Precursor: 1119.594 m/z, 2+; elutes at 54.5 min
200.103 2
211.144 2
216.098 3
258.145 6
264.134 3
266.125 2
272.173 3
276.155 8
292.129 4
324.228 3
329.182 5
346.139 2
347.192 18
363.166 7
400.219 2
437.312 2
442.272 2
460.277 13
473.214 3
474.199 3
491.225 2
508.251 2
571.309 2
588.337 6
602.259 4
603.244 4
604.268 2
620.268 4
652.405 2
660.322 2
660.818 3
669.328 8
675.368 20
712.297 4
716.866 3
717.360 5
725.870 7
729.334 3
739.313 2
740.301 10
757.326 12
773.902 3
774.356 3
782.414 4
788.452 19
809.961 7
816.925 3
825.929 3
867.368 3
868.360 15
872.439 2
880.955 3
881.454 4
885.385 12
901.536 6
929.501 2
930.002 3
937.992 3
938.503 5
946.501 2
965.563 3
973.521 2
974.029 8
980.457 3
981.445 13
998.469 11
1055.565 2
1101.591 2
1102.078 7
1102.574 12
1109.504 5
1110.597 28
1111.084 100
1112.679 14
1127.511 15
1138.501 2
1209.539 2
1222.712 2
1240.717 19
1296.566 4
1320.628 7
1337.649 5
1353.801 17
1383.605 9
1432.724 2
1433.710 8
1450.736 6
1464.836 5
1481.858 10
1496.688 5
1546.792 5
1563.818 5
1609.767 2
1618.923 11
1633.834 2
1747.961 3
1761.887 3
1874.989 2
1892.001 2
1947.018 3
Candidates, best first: {"QYAQEHQIEPLILSQLAEK": "99%"}
Modifications: none
Source protein: Dihydrolipoamide acetyltransferase component of pyruvate dehydrogenase complex (GPY51_15775, A0A6L9JTY4)
Position in protein: 130-148
Species: Photorhabdus laumondii
Precursor neutral mass: 2237.173 Da
Identified fragments:
m/z 276.16: y2
m/z 347.19: y3
m/z 460.28: y4
m/z 588.34: y5
m/z 675.37: y6
m/z 788.45: y7
m/z 901.54: y8
m/z 1240.72: y11
m/z 1353.80: y12
m/z 1481.86: y13
m/z 1618.92: y14
m/z 809.96: y14++
m/z 1747.96: y15
m/z 974.03: y17++
m/z 1055.57: y18++
m/z 292.13: b2
m/z 363.17: b3
m/z 491.23: b4
m/z 620.27: b5
m/z 757.33: b6
m/z 885.39: b7
m/z 998.47: b8
m/z 1127.51: b9
m/z 1337.65: b11
m/z 669.33: b11++
m/z 1450.74: b12
m/z 725.87: b12++
m/z 1563.82: b13
m/z 782.41: b13++
m/z 825.93: b14++
m/z 1892.00: b16
m/z 946.50: b16++
m/z 258.15: y2-H2O
m/z 329.18: y3-H2O
m/z 442.27: y4-H2O
m/z 571.31: y5-NH3
m/z 1222.71: y11-H2O
m/z 1464.84: y13-NH3
m/z 929.50: y16-H2O++
m/z 930.00: y16-NH3++
m/z 346.14: b3-NH3
m/z 473.21: b4-H2O
m/z 474.20: b4-NH3
m/z 602.26: b5-H2O
m/z 603.24: b5-NH3
m/z 739.31: b6-H2O
m/z 740.30: b6-NH3
m/z 867.37: b7-H2O
m/z 868.36: b7-NH3
m/z 980.46: b8-H2O
m/z 981.45: b8-NH3
m/z 1109.50: b9-H2O
m/z 604.27: b10-NH3++
m/z 1320.63: b11-NH3
m/z 660.32: b11-H2O++
m/z 660.82: b11-NH3++
m/z 1432.72: b12-H2O
m/z 1433.71: b12-NH3
m/z 716.87: b12-H2O++
m/z 717.36: b12-NH3++
m/z 1546.79: b13-NH3
m/z 773.90: b13-NH3++
m/z 1633.83: b14-NH3
m/z 816.93: b14-H2O++
m/z 1761.89: b15-NH3
m/z 880.96: b15-H2O++
m/z 937.99: b16-NH3++
m/z 264.13: a2
m/z 729.33: a6
m/z 1110.60: p-H2O++
m/z 1111.08: p-NH3++
m/z 200.10: int AQ
m/z 211.14: int PL
m/z 216.10: int SQ
m/z 266.13: int HQ
m/z 324.23: int PLI
m/z 400.22: int SQLA
m/z 437.31: int PLIL
m/z 508.25: int EHQI
m/z 652.41: int PLILSQ
m/z 881.45: b15-H2O++ M+1
m/z 938.50: b16-NH3++ M+1
Probable second peptide in the scan: LASLSSALLSSATEEQYSEPR, charge 2, m/z 1120.06; its peaks: y2 272.17, y9 1138.50, y10 1209.54, y11 1296.57, y12 1383.61, y13 1496.69, y14 1609.77

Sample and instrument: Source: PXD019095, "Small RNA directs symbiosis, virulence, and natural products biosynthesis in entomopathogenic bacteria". Sample species: Photorhabdus laumondii. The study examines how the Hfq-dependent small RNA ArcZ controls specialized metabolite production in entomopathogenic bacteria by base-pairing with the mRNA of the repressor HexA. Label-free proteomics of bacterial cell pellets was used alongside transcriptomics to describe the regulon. The protein sample was treated with trypsin for digestion. Instrument = Q Exactive.